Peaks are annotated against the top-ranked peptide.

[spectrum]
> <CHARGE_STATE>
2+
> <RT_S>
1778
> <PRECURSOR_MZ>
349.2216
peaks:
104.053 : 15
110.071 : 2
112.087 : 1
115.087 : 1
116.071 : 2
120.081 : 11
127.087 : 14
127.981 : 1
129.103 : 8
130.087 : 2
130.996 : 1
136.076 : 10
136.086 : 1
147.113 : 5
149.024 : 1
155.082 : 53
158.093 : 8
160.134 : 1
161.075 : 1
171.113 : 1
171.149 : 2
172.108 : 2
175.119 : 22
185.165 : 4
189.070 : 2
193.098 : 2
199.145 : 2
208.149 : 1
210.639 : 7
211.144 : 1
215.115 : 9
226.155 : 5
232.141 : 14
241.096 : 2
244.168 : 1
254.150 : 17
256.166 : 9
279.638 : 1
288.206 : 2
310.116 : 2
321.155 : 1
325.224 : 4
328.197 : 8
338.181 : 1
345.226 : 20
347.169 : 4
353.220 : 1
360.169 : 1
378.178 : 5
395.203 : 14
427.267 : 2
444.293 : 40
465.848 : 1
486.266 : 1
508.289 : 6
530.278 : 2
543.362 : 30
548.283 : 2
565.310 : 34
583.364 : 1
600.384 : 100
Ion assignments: 175.119 [y1]; 232.141 [y2]; 345.226 [y3]; 444.293 [y4]; 543.362 [y5]; 600.384 [y6]; 155.082 [b2]; 254.150 [b3]; 353.220 [b4]; 158.093 [y1-17]; 215.115 [y2-17]; 328.197 [y3-17]; 427.267 [y4-17]; 127.087 [a2]; 226.155 [a3]; 325.224 [a4]; 171.113 [int(IG)]; 171.149 [int(VV-28)]; 199.145 [int(VV)]; 256.166 [int(GVV)]; 112.087 [R-17 immonium]
Putative peptide: PGVVIGR
Confidence: 0.99
Alternatives: none in contention
Mods: none
Elemental formula: C31H56N10O8
Share of listed intensity explained: 69%
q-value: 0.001
Source protein: Small ribosomal subunit protein uS3 (rpsC, Q18CG5)
Residues: 74-80
Protein's organism: Clostridioides difficile
Observed mass: 696.429 Da
Residues the ladder does not order: none

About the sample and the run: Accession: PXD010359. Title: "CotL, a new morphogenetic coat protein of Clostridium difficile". Biological source: Clostridioides difficile 630. The protease here was trypsin. How were the spectra acquired? On Q Exactive HF, using HCD.